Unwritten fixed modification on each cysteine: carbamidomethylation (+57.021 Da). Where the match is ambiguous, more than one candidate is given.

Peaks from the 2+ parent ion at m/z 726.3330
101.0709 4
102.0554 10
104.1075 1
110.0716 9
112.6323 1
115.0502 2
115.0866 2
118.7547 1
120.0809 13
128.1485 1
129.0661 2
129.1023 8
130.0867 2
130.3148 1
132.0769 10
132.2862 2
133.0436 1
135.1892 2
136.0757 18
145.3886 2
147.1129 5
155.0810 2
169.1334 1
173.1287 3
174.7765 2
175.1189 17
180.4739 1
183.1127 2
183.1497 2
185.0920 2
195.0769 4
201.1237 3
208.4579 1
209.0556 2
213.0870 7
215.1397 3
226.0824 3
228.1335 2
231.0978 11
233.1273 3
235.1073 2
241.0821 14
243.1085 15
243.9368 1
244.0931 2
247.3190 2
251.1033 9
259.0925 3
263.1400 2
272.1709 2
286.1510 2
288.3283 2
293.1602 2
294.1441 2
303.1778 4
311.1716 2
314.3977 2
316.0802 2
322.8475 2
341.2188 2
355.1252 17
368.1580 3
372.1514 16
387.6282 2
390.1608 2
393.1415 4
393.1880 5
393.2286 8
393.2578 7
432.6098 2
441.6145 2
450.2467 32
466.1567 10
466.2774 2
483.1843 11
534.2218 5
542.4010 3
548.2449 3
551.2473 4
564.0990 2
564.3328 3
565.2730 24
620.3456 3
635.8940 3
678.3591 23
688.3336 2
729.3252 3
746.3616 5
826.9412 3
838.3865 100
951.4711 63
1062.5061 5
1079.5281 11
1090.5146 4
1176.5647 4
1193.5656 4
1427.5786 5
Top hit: EENQLCIDFQR, 99%
PTMs: only the fixed ones
Formula: C60H94N18O22S
Calculated monoisotopic mass: 1450.6511 Da
Intensity explained: 63%
Bonds covered: 9 of 10
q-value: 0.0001
Observed mass: 1450.651 Da
Fragment matches:
175.1189	y1
303.1778	y2
450.2467	y3
565.2730	y4
678.3591	y5
838.3865	y6
951.4711	y7
1079.5281	y8
1193.5656	y9
259.0925	b2
286.1510	y2-17
548.2449	y4-17
1062.5061	y8-17
241.0821	b2-18
355.1252	b3-18
483.1843	b4-18
102.0554	a1
231.0978	a2
226.0824	int EN-18
243.1085	int NQ
244.0931	int EN
372.1514	int ENQ
101.0709	immonium Q
120.0809	immonium F
133.0436	immonium C(cam)

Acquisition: Organism: Schistosoma mansoni. Sample details: material: esophageal fragment; time: adult, 45 days after mouse infection. Digestion: trypsin.